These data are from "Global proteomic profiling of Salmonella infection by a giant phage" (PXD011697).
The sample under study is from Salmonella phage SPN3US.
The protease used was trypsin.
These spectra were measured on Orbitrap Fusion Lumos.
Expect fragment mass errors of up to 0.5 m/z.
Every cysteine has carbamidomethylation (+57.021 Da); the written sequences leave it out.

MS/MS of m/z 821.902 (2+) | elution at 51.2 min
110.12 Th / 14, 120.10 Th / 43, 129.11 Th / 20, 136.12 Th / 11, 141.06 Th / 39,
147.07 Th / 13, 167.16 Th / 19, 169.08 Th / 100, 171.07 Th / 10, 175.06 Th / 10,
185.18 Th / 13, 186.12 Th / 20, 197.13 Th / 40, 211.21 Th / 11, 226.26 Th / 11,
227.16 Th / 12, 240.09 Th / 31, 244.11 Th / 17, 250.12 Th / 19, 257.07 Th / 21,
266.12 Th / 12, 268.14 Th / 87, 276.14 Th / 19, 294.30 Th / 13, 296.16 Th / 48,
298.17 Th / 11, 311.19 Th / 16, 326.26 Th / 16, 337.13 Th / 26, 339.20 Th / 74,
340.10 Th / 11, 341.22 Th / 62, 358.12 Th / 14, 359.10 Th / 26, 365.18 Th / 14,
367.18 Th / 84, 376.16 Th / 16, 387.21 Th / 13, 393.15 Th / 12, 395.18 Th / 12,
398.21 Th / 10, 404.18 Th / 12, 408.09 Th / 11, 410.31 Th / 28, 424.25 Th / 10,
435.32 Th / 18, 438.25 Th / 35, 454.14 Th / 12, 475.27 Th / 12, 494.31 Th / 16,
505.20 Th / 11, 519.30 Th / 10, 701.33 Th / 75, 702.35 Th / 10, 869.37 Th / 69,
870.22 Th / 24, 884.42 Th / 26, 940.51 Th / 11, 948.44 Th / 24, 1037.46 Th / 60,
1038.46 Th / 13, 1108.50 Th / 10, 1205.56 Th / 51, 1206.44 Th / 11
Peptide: QGAFQYPIYSM[+15.9949]PPK
Conf.: 99%
Molecular formula: C77H111N17O21S; Matched intensity: 26%; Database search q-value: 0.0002; Measured neutral mass: 1641.789 Da
Fragment annotation:
147.07  y1
244.11  y2
341.22  y3
948.44  y8
186.12  b2
257.07  b3
404.18  b4
129.11  y1-H2O
226.26  y2-H2O
227.16  y2-NH3
169.08  b2-NH3
240.09  b3-NH3
387.21  b4-NH3
376.16  a4
120.10  immonium F
136.12  immonium Y